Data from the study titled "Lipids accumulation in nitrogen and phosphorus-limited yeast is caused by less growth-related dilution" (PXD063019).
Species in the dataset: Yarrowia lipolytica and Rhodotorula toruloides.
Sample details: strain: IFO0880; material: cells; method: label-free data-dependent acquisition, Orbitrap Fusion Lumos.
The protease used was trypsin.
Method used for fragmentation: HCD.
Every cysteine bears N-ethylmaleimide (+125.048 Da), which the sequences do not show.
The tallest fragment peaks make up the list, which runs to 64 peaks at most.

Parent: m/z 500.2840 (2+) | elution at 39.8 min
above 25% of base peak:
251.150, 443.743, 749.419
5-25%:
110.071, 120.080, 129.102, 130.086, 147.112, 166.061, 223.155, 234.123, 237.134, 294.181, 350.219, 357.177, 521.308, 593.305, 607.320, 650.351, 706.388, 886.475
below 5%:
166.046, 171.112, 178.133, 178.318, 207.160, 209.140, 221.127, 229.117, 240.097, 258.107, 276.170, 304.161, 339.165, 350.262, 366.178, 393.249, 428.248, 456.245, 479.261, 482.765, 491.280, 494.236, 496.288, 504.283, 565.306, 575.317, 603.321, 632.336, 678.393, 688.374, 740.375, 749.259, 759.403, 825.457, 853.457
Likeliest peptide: LHVEQVFK - 0.99
Mods: none | Chemical formula: C47H74N12O12 | Calculated monoisotopic mass: 998.5549 Da | Mass error: -1.5 ppm | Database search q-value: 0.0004 | Measured neutral mass: 998.553 Da | Residues whose order the peaks leave open: none
Assignments:
y1	147.112
y2	294.181
y3	393.249
y4	521.308
y5	650.351
y6	749.419
y7	886.475
y7²⁺	443.743
b2	251.150
b3	350.219
b4	479.261
b5	607.320
b5²⁺	304.161
b6	706.388
b7	853.457
y1-H2O	129.102
y1-NH3	130.086
y2-H2O	276.170
y4-NH3	504.283
y5-H2O	632.336
b6-H2O	688.374
a2	223.155
a6	678.393
a7	825.457
precursor-H2O²⁺	491.280
internal-HV-CO	209.140
internal-VE	229.117
internal-HV	237.134
internal-EQ-H2O	240.097
internal-EQ	258.107
internal-VEQ-H2O	339.165
internal-VEQ	357.177
internal-HVE	366.178
internal-VEQV	456.245
internal-HVEQ	494.236
immonium H	110.071
immonium F	120.080